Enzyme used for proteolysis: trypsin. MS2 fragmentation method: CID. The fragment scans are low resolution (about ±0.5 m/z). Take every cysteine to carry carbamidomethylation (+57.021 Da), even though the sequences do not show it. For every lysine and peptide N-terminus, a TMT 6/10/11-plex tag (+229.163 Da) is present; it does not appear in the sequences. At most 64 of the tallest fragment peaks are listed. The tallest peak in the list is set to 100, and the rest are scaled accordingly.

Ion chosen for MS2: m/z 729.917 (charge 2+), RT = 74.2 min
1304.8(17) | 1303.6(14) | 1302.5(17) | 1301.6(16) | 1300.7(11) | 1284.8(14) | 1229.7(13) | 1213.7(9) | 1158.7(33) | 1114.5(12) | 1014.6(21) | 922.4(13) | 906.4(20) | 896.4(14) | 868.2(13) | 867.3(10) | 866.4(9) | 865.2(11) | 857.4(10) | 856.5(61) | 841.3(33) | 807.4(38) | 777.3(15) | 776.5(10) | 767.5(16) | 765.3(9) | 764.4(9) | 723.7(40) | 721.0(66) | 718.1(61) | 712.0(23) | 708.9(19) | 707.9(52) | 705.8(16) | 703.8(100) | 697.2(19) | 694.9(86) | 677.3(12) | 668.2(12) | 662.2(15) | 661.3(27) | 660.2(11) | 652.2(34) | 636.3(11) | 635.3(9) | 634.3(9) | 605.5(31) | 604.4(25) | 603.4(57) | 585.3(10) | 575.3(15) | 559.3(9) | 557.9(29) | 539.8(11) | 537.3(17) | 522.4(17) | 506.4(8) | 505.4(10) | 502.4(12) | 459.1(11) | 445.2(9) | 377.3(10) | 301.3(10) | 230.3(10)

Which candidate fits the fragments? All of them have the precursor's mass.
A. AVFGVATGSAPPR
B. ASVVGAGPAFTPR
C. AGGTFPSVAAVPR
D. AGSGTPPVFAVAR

The answer is D. Count the b and y ions that match: 5 for A, 4 for B, 4 for C and 12 for D.

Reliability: almost certain, 99%
Ions assigned: 301.3: b1; 445.2: b3; 502.4: b4; 575.3: a5; 585.3: b5-H2O; 603.4: b5; 604.4: b5 M+1; 721.0: precursor-H2O++; 856.5: y8; 857.4: y8 M+1; 896.4: b8; 1014.6: y10; 1114.5: b10; 1158.7: y12; 1213.7: b11; 1284.8: b12